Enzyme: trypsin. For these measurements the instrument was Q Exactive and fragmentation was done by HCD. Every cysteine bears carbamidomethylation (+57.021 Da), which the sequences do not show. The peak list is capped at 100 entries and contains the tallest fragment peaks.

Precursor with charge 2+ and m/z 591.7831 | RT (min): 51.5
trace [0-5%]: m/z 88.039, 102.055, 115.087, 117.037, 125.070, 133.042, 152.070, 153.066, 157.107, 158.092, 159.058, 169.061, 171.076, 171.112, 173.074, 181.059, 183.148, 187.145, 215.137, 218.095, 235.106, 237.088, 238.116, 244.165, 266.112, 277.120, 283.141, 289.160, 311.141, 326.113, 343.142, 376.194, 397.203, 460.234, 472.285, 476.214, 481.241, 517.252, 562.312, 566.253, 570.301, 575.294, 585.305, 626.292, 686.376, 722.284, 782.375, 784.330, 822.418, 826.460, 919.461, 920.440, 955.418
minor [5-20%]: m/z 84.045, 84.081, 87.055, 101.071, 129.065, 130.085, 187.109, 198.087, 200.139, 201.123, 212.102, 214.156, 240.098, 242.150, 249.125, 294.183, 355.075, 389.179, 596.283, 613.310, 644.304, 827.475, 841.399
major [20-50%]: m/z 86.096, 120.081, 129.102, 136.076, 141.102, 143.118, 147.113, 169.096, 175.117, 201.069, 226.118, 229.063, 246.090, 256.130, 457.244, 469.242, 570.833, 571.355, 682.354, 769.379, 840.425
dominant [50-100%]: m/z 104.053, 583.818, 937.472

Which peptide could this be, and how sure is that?
MNPASPQYFK, 99%

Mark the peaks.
[(84.045, "Imm-Q-NH3"), (84.081, "Imm-K-NH3"), (87.055, "Imm-N"), (101.071, "Imm-Q"), (104.053, "Imm-M"), (120.081, "Imm-F"), (129.102, "y1-H2O"), (130.085, "y1-NH3"), (136.076, "Imm-Y"), (141.102, "internal-PA-CO"), (147.113, "y1"), (169.096, "internal-PA"), (212.102, "internal-NP"), (218.095, "a2"), (226.118, "internal-PQ"), (229.063, "b2-NH3"), (238.116, "internal-PAS-H2O"), (246.090, "b2"), (256.130, "internal-PAS"), (283.141, "internal-NPA"), (294.183, "y2"), (311.141, "internal-YF"), (326.113, "b3-NH3"), (343.142, "b3"), (376.194, "y6-H2O++"), (389.179, "internal-PQY"), (457.244, "y3"), (460.234, "y8-H2O++"), (469.242, "y8++"), (476.214, "internal-SPQY"), (481.241, "internal-PASPQ"), (517.252, "y9-H2O++"), (585.305, "y4"), (644.304, "internal-PASPQY"), (682.354, "y5"), (769.379, "y6"), (822.418, "y7-H2O"), (840.425, "y7"), (919.461, "y8-H2O"), (920.440, "y8-NH3"), (937.472, "y8")]

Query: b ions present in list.
b2 and b3.

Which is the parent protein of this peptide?
E3 ubiquitin-protein ligase HEL2 (HEL2, Q05580), residues 255 to 264.